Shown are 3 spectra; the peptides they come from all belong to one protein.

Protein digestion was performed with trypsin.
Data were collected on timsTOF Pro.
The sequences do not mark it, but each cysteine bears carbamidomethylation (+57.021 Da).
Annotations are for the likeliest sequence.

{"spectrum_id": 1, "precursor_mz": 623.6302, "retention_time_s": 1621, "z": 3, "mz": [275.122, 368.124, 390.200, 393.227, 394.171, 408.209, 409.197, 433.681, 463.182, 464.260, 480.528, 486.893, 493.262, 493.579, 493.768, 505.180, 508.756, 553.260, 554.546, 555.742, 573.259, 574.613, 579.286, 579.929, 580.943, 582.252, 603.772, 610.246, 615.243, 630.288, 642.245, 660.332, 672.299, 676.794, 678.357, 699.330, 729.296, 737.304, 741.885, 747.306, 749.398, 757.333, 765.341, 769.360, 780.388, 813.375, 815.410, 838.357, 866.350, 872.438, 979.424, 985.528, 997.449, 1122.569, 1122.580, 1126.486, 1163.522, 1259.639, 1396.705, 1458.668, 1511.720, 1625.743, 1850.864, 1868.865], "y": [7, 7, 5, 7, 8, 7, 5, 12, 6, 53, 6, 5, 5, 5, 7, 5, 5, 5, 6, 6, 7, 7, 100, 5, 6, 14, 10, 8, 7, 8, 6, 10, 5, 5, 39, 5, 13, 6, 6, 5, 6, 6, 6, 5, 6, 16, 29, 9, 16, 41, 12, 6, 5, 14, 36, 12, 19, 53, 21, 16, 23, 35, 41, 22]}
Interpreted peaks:
393.227 → y3
464.260 → y4
579.286 → y5
678.357 → y6
815.410 → y7
408.209 → y7^2
872.438 → y8
985.528 → y9
493.262 → y9^2
1122.580 → y10
1259.639 → y11
1396.705 → y12
1511.720 → y13
610.246 → b5
747.306 → b6
997.449 → b8
729.296 → b6-18
866.350 → b7-18
433.681 → b7-18^2
979.424 → b8-18
1458.668 → b13-18
765.341 → b14-18^2
582.252 → a5
505.180 → internal DDHH
Leading candidate: ELDDHHHLGHVDAAFR 0.99

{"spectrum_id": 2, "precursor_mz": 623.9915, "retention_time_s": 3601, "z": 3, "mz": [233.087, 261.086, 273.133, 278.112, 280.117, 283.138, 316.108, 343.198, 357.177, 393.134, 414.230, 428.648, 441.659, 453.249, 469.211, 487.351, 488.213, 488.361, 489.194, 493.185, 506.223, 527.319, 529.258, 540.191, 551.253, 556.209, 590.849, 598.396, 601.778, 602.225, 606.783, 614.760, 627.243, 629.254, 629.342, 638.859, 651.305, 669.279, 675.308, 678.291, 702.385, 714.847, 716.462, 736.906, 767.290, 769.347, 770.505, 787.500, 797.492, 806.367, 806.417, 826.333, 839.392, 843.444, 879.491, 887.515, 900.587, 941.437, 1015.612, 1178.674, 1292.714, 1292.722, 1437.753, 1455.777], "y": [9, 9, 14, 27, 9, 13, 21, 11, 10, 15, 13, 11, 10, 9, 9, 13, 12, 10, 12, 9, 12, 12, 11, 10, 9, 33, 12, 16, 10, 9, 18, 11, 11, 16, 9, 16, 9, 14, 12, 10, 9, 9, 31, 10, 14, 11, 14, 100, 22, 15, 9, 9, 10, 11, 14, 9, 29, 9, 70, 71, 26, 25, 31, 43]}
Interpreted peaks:
487.351 → y4
716.462 → y6
787.500 → y7
900.587 → y8
1015.612 → y9
1178.674 → y10
1292.722 → y11
1455.777 → y12
316.108 → b3
598.396 → y5-17
1437.753 → y12-18
278.112 → internal YN
343.198 → internal TQL
414.230 → internal IATQ
506.223 → internal EVYN
Leading candidate: GEEVYNYDIATQLVKK 0.99

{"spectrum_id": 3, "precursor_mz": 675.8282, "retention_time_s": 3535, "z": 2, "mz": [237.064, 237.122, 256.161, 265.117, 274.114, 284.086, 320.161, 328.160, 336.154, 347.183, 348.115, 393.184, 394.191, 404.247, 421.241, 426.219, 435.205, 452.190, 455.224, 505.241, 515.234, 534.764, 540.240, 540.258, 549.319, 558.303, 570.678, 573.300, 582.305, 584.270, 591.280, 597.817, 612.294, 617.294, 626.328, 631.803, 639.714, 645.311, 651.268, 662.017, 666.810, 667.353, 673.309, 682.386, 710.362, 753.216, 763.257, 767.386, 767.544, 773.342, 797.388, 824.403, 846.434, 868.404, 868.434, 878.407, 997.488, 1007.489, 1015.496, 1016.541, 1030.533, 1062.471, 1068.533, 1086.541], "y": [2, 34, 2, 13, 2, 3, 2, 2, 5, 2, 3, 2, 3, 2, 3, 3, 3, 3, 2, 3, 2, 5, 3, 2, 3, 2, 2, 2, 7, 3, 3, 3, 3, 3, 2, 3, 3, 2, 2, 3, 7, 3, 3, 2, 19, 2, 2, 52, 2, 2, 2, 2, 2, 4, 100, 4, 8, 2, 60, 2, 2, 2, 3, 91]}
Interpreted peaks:
582.305 → y4
710.362 → y5
767.386 → y6
868.434 → y7
1015.496 → y8
1086.541 → y9
265.117 → b2
336.154 → b3
584.270 → b5
452.190 → y3-17
997.488 → y8-18
1068.533 → y9-18
534.764 → y9-18^2
237.122 → a2
320.161 → internal AFT
Leading candidate: TYAFTGQIYMR 0.99

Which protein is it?
Hemopexin (hpxb, A0A1S3MVQ2, Salmo salar).

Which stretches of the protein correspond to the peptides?
ELDDHHHLGHVDAAFR (89-104), GEEVYNYDIATQLVKK (173-188), TYAFTGQIYMR (268-278).

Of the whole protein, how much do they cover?
The sequence coverage is 43 of 440 residues, equal to 10%.